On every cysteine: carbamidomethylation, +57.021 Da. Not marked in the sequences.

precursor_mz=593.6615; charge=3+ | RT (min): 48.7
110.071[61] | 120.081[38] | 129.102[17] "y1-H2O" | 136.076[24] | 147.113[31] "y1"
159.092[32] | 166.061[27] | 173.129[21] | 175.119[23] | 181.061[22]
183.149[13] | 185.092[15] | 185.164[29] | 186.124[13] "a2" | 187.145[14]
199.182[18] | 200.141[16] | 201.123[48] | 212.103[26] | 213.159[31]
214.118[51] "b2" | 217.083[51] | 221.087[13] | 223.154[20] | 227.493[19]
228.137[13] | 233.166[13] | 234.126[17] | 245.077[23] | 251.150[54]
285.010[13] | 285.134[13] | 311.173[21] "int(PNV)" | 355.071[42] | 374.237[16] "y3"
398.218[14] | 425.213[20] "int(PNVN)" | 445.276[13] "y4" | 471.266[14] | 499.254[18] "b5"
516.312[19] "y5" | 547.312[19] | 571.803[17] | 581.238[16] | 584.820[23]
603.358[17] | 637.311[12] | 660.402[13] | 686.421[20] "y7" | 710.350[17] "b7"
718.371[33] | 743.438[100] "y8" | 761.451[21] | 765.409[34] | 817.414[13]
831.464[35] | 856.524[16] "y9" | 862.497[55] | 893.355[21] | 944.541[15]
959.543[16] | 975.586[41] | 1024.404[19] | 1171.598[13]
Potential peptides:
1. VNVDAPNVNIGGLAANLK, 99%
Elemental formula: C77H131N23O25
Cleavages seen: 10 of 17
Source protein: AHNAK nucleoprotein (AHNAK, A0A3Q1NE82)
Location: 666-683
Taxon: Bos taurus
Observed mass: 1777.963 Da
Order taken from the database: V1-N2, V3-A5, P6-N7, V8-N9, G12-L13, N16-L17

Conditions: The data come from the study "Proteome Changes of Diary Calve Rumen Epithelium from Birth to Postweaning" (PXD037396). Species of origin: Bos taurus. Experimental condition: strain: Holstein; material: rumen epithelium. Digestion enzyme: trypsin. Mass spectrometer: Q Exactive HF. Fragmentation method: HCD.